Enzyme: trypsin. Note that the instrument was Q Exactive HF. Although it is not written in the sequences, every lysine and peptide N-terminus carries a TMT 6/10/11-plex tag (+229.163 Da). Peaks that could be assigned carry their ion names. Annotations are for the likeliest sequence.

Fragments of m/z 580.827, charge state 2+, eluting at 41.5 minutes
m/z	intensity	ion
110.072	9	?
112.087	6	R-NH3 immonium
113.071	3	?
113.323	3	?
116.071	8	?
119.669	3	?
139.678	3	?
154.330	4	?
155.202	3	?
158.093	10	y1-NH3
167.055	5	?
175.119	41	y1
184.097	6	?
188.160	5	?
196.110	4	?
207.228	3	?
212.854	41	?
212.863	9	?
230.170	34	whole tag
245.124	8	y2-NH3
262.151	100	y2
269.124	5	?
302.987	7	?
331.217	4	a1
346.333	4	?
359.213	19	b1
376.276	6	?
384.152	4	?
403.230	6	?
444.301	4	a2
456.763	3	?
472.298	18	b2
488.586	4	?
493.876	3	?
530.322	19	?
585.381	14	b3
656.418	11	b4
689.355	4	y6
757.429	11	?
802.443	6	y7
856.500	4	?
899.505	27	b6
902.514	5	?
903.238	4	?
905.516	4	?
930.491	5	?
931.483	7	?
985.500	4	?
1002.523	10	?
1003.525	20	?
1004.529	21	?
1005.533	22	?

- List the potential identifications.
  ELLAQDSR, probability 0.99